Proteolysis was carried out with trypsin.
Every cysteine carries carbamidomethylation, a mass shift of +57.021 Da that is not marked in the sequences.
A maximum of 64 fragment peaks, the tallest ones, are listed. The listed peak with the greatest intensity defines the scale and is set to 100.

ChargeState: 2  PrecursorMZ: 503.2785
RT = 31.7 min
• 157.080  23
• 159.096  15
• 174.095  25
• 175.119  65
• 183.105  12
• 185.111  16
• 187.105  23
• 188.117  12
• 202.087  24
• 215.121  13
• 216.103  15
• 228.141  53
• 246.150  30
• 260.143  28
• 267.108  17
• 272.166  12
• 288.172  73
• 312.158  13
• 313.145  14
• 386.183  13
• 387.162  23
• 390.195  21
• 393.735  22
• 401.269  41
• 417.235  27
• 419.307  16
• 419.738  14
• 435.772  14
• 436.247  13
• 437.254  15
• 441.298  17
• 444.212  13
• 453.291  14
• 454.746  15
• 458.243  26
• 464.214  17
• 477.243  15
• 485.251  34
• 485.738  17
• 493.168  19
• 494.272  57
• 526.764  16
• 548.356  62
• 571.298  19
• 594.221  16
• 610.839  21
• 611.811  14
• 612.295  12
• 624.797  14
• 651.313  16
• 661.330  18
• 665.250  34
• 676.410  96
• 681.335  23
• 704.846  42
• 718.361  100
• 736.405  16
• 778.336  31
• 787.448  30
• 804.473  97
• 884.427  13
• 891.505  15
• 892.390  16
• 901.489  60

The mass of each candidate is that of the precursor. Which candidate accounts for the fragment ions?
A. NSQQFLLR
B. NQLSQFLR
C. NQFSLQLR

A. Count the b and y ions that match: 5 for A, 3 for B and 3 for C.

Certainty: 0.99
Fragment annotation: {"175.119": "y1", "437.254": "y7-H2O++", "494.272": "precursor-H2O++", "548.356": "y4", "676.410": "y5", "787.448": "y6-NH3", "804.473": "y6", "891.505": "y7"}